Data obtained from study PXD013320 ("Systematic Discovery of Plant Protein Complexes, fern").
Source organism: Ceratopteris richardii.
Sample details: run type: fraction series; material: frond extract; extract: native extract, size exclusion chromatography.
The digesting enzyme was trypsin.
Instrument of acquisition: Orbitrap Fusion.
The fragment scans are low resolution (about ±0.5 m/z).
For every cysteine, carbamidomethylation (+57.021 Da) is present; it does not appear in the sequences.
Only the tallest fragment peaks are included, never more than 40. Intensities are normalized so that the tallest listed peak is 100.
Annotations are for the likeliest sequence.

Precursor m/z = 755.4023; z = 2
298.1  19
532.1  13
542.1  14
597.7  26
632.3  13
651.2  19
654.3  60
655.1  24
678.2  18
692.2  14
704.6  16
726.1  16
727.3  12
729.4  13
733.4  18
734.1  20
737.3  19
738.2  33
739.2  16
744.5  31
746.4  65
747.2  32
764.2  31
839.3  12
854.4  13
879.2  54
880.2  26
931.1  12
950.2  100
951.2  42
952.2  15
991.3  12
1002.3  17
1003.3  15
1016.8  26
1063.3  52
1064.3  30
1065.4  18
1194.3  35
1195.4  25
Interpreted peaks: y5+ = 651.2 | y6+ = 764.2 | y7+ = 879.2 | y8+ = 950.2 | y9+ = 1063.3 | y10+ = 1194.3 | y10++ = 597.7 | y11++ = 654.3 | y12++ = 704.6 | b3-H2O+ = 298.1 | b5-H2O+ = 542.1 | a5+ or y9++ = 532.1 | precursor-H2O++ = 746.4 | y7+ 13C = 880.2 | y8+ 13C = 951.2 | y9+ 13C = 1064.3 | y10+ 13C = 1195.4
Putative IDs:
1. TTIMLADLNDFKK	secure
PTMs: none; Precursor error: -0.5 ppm; Explained intensity: 60%; Bond coverage: 8 of 12; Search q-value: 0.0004; Protein: Uncharacterized protein (KP509_17G069300, A0A8T2SV36); Protein's organism: Ceratopteris richardii; Observed mass: 1508.790 Da; Order taken from the database: N9-K13